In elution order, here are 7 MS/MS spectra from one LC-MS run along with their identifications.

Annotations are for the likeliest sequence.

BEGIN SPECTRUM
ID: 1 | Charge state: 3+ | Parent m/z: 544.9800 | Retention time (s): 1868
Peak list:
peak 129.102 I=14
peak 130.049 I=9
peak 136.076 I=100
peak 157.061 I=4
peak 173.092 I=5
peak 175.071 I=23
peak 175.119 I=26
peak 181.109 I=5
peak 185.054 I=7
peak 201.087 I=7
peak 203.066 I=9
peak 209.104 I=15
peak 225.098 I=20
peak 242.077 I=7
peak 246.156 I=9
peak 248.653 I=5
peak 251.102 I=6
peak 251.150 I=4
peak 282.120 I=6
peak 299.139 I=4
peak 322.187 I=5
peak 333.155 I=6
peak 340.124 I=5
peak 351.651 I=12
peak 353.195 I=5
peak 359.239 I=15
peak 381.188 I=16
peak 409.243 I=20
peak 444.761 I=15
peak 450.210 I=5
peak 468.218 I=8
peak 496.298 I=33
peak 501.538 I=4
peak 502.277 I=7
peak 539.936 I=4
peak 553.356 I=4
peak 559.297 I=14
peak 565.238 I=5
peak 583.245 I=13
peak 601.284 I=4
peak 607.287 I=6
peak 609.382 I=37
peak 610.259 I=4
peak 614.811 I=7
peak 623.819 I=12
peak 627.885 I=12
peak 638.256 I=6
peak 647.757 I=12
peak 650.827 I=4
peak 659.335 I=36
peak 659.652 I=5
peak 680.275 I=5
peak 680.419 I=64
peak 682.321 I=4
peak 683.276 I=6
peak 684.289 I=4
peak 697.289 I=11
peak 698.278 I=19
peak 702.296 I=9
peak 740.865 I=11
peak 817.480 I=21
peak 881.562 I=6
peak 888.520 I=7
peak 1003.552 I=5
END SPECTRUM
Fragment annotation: imm. Y = 136.076; y1+ = 175.119; y4+ = 553.356; y10++ = 627.885; y7+ = 881.562
Leading candidate: GGTYYPLTVKKHLR 90%

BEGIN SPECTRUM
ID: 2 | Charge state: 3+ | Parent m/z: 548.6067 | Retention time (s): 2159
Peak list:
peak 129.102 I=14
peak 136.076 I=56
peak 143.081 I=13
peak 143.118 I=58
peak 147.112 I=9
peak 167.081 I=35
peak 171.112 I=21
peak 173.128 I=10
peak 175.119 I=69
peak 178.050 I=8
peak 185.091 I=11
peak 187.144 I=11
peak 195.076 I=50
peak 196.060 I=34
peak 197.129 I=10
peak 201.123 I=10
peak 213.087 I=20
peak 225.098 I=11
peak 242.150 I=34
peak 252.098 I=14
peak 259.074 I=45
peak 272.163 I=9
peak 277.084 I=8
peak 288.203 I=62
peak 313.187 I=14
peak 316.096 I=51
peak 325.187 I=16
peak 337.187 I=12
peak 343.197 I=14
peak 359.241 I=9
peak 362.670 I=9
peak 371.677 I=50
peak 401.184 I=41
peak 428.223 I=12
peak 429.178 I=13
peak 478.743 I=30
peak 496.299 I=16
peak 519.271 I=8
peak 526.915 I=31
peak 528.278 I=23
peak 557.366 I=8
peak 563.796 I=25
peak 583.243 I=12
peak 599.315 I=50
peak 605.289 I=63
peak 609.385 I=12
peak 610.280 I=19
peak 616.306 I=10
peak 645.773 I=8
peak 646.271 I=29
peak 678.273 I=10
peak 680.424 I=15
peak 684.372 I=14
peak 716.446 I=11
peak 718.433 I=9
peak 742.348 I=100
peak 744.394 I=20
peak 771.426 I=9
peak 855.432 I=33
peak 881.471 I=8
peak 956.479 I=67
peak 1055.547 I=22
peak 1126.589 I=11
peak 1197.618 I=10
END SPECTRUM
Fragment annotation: int AA = 143.081; int GI-CO = 143.118; int GI = 171.112; int VT-CO = 173.128; y1+ = 175.119; int VT = 201.123; b2-CH4SO+ = 213.087; int HS = 225.098; int GIA = 242.150; b2-H2O+ = 259.074; b2+ = 277.084; int GIAA = 313.187; b3-H2O+ = 316.096; int AAVT = 343.197; y6-H2O++ = 362.670; y6++ = 371.677; y7++ = 428.223; b4-H2O+ = 429.178; y8++ = 478.743; y9-H2O++ = 519.271; y9++ = 528.278; y10++ = 563.796; y11++ = 599.315; y5+ = 605.289; y13++ = 684.372; y6+ = 742.348; y7+ = 855.432; y8+ = 956.479; y9+ = 1055.547; y10+ = 1126.589; y11+ = 1197.618
Leading candidate: EM(ox)GIAAVTIHSEVDR 99%

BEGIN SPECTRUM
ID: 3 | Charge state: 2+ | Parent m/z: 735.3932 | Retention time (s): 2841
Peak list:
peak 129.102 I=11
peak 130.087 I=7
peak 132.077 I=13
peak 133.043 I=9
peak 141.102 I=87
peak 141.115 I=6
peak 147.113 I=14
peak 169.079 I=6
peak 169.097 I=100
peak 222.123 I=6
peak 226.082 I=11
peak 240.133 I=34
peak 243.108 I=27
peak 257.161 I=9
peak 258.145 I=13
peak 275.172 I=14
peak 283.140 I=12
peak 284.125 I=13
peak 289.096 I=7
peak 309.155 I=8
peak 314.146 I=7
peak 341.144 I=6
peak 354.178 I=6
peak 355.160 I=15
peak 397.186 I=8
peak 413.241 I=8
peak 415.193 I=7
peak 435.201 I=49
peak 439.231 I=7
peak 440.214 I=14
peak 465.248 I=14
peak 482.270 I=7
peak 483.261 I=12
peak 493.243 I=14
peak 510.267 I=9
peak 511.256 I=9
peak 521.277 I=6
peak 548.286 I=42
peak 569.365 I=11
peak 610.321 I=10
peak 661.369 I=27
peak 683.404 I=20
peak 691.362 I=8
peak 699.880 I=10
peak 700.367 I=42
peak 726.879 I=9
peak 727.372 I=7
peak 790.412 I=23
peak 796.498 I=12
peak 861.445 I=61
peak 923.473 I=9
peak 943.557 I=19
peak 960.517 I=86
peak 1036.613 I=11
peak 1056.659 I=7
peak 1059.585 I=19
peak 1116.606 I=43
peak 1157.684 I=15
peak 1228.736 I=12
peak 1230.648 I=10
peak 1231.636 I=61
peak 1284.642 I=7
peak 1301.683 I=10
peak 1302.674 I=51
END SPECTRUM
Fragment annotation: y1-H2O+ = 129.102; y1-NH3+ = 130.087; imm. C(cam) = 133.043; a2+ = 141.102; y1+ = 147.113; b2+ = 169.097; b3-H2O+ = 222.123; b3+ = 240.133; int ANG = 243.108; y2-H2O+ = 257.161; y2-NH3+ = 258.145; y2+ = 275.172; int PAN = 283.140; int C(cam)Q = 289.096; b4+ = 354.178; int VAEI = 413.241; y3+ = 435.201; int PANGV = 439.231; a6+ = 482.270; b6-NH3+ = 493.243; b6+ = 510.267; y4+ = 548.286; y5+ = 661.369; y13-NH3++ = 691.362; y13++ = 699.880; precursor-NH3++ = 726.879; y6+ = 790.412; y7+ = 861.445; y8+ = 960.517; y9+ = 1059.585; y10+ = 1116.606; y11+ = 1230.648; y12+ = 1301.683
Leading candidate: APANGVVAEILC(cam)QK 99%

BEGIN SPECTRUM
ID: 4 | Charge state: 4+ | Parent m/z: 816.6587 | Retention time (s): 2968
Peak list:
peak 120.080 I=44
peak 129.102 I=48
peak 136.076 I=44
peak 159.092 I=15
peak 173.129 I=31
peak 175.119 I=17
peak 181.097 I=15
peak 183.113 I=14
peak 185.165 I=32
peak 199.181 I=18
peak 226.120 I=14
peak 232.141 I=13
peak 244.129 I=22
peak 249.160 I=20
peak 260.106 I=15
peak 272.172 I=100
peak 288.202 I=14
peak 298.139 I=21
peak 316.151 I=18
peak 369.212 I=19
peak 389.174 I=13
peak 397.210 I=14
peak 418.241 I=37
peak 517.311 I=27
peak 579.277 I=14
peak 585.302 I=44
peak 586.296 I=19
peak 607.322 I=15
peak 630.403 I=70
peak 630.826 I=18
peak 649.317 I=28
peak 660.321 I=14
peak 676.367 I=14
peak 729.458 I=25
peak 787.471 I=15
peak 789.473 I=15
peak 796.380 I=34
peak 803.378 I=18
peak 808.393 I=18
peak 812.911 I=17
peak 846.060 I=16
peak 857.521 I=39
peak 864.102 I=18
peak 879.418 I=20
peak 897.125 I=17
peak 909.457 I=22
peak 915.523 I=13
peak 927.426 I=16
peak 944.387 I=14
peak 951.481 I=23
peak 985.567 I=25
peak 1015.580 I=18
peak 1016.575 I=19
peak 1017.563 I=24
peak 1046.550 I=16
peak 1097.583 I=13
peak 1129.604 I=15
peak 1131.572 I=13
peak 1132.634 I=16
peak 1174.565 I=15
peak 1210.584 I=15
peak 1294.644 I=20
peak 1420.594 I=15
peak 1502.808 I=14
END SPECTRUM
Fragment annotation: imm. F = 120.080; imm. Y = 136.076; y1+ = 175.119; b2-H2O+ = 226.120; y2+ = 232.141; b2+ = 244.129; b4-NH3+ = 397.210; y4+ = 418.241; y5+ = 517.311; y6+ = 630.403; b6+ = 676.367; y7+ = 729.458; y8+ = 857.521; y9+ = 985.567; y10+ = 1132.634; y23++ = 1294.644; y13+ = 1502.808
Leading candidate: KDGIYVSMEGEHATDKPLC(cam)FQQVLVSVGR 90%

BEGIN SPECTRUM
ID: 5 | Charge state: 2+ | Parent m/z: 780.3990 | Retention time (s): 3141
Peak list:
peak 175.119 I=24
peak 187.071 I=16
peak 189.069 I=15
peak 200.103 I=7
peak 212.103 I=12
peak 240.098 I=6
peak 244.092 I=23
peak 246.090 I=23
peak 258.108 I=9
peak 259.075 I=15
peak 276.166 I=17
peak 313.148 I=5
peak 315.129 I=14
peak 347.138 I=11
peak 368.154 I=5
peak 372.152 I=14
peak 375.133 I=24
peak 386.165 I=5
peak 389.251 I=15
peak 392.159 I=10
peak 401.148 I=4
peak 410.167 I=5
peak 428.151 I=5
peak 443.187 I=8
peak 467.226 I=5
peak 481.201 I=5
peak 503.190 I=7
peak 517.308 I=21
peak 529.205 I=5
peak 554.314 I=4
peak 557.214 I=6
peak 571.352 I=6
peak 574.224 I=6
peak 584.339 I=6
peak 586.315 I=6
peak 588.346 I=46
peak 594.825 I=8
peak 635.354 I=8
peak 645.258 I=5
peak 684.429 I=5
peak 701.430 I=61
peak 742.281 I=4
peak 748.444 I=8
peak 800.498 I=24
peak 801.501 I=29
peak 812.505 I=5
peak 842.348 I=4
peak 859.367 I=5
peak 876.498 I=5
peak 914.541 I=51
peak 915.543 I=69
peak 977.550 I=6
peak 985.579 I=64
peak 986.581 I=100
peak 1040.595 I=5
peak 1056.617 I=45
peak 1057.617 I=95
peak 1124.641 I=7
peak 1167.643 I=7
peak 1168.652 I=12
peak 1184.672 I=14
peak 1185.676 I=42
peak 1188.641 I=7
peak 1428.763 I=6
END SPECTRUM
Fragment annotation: y1+ = 175.119; b2+ = 259.075; y10-NH3++ = 586.315; y10++ = 594.825; y5+ = 635.354; y6+ = 748.444; y7-CH4SO+ = 812.505; y7+ = 876.498; y8+ = 977.550; y10-CH4SO+ = 1124.641; y10+ = 1188.641
Leading candidate: (pyro)-QM(ox)LPNTQLSM(ox)LLR 90%

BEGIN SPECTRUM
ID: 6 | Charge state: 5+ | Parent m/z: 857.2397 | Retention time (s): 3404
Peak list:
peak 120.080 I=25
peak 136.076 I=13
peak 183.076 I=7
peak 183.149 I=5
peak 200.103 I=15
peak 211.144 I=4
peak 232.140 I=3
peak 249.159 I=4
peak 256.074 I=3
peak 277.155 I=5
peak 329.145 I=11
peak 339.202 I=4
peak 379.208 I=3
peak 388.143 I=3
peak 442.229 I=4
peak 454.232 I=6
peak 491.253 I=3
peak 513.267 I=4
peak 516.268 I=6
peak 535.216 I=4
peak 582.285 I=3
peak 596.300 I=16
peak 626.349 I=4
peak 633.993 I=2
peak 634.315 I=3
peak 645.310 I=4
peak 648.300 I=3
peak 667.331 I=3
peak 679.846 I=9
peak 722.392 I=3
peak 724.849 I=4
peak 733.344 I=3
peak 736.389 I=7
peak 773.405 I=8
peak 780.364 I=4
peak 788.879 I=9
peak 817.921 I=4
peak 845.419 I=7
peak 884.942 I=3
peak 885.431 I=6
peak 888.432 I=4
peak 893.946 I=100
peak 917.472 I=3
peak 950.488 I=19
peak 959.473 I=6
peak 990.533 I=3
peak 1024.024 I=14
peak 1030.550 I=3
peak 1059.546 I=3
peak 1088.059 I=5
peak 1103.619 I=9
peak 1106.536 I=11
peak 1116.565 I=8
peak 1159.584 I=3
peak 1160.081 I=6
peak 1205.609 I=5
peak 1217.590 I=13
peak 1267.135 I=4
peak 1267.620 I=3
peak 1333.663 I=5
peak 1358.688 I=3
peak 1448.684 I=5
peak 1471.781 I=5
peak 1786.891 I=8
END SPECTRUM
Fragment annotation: imm. F = 120.080; imm. Y = 136.076; b2-NH3+ = 183.076; int LP-CO = 183.149; b2+ = 200.103; int LP = 211.144; y2+ = 232.140; int IY-CO = 249.159; int IY = 277.155; b3+ = 329.145; int PLQ = 339.202; y3+ = 379.208; b4+ = 442.229; int PLQD = 454.232; int YLVD = 491.253; b5+ = 513.267; y4+ = 516.268; int PLQDQ = 582.285; y15+++ = 596.300; b6+ = 626.349; y16+++ = 633.993; y5+ = 645.310; y11++ = 667.331; y12++ = 724.849; y6+ = 773.405; y13-NH3++ = 780.364; y13++ = 788.879; y14++ = 845.419; y15-H2O++ = 884.942; y15-NH3++ = 885.431; y7+ = 888.432; y15++ = 893.946; y16++ = 950.488; y8+ = 959.473; b9+ = 990.533; y17++ = 1024.024; y18++ = 1059.546; y19++ = 1088.059; b10+ = 1103.619; y9+ = 1106.536; y20++ = 1116.565; y21++ = 1160.081; y10+ = 1205.609; y22++ = 1217.590; y23++ = 1267.135; y11+ = 1333.663; y12+ = 1448.684; y15+ = 1786.891
Leading candidate: AQEIALINHLPC(cam)IYLVDSGGAFLPLQDQVFADKEHFGR 99%

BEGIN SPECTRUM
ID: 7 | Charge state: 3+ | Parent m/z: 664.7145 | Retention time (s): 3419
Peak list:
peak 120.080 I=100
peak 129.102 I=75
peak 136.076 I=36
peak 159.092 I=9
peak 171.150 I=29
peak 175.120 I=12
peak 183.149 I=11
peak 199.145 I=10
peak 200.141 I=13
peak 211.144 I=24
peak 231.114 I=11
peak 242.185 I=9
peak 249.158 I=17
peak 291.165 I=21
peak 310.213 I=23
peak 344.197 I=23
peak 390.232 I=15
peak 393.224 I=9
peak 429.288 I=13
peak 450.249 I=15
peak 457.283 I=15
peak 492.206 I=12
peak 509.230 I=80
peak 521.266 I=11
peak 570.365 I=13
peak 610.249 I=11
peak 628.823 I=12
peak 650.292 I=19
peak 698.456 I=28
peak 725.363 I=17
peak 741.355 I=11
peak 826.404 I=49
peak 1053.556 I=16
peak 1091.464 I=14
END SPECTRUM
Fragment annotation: imm. F = 120.080; y1-H2O+ = 129.102; b2+ = 242.185; y3+ = 291.165; int PLV = 310.213; y4+ = 390.232; y5+ = 521.266; int PLVFL = 570.365; b6+ = 698.456; y7+ = 725.363; y8+ = 826.404
Leading candidate: KIPLVFLQNITGFMVGSK 90%

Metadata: Species in the dataset: Legionella pneumophila subsp. pneumophila and Legionella pneumophila subsp. pneumophila str. Philadelphia 1. The sample: strain: Philadelphia 1 (ATCC 33152); extract: StrepXT affinity purification, SDS-PAGE gel band. The protease used was trypsin. Measured on Orbitrap Exploris 240.